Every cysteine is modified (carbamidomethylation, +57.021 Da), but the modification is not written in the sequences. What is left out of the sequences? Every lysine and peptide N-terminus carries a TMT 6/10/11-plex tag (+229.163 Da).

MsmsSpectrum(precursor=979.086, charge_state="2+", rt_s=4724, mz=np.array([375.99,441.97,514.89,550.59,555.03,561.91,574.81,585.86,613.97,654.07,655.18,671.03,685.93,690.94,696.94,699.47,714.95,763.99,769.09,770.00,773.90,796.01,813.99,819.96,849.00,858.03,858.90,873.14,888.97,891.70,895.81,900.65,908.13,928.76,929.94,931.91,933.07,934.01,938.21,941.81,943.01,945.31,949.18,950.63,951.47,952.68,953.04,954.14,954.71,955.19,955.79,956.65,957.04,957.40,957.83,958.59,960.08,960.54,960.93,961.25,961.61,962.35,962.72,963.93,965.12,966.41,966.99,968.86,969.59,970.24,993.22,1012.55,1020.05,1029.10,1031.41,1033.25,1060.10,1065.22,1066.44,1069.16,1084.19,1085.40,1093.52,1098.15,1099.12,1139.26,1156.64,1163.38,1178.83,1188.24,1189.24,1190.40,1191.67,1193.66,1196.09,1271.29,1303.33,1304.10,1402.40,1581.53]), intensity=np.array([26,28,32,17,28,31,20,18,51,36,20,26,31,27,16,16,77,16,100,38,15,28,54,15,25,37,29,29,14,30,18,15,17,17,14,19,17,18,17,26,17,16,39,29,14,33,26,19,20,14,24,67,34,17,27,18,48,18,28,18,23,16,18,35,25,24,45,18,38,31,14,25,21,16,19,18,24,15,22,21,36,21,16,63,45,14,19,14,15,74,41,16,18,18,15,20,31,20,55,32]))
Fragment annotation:
375.99 → y1+
561.91 → y3+
873.14 → y6+
1188.24 → y9+
1303.33 → y10+
1402.40 → y11+
441.97 → b2+
555.03 → b3+
654.07 → b4+
769.09 → b5+
1084.19 → b8+
1581.53 → b13+
969.59 → parent-H2O++
655.18 → b4+ isotope
770.00 → b5+ isotope
1189.24 → y9+ isotope
Possible peptides: {"VIIVDAEN[Deamidated]VLVADK": "90%"}
Modifications: deamidation on N8
Formula: C83[13C]8H155N17[15N]2O27
Theoretical neutral mass: 1956.1549 Da
Matched intensity: 24%
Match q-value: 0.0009
From protein: Divergent protein kinase domain 2A (DIPK2A, Q8NDZ4)
Position in protein: 302-315
Precursor neutral mass: 1956.157 Da
Order not shown by the fragments: V1-I2, A6-N8, V9-V11, A12-D13

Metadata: The sample was sourced from Homo sapiens. Recorded for this sample: material: lens capsule; fraction: 23% acetonitrile elution step. The sample was digested using trypsin. Instrument = Orbitrap Fusion; fragmentation = CID. The fragment scans are low resolution (about ±0.5 m/z).